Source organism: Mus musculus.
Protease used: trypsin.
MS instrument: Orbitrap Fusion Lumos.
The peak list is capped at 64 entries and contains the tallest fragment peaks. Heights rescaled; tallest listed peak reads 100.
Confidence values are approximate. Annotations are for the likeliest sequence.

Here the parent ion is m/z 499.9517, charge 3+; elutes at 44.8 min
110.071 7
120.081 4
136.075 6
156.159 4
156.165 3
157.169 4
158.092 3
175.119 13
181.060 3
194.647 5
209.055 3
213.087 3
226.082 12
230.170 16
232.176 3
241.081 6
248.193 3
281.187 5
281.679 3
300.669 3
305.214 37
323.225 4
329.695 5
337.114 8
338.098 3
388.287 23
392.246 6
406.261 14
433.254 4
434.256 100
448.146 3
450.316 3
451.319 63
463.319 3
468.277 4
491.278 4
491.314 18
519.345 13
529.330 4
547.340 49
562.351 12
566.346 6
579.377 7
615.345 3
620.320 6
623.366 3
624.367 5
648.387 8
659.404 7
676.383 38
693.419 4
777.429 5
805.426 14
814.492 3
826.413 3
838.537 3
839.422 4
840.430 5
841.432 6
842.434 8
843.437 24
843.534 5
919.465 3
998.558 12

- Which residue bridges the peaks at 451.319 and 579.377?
  Observed 128.058, residue mass 128.059, matched to glutamine (Q).

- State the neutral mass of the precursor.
  In daltons, 1496.833, from (m/z − 1.00728) × 3.

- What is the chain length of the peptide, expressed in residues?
  Peptide length = 7 residues.

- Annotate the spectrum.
  451.319 = y1, 579.377 = y2, 693.419 = y3, 434.256 = b1, 547.340 = b2, 676.383 = b3, 805.426 = b4, 919.465 = b5, 562.351 = y2-NH3, 281.679 = y2-NH3++, 529.330 = b2-H2O, 406.261 = a1, 519.345 = a2, 648.387 = a3, 777.429 = a4, 305.214 = tag ion

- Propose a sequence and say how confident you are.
  * [TMTpro]-EIEENQK[TMTpro], probability 98%

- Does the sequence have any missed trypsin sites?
  Count: 0.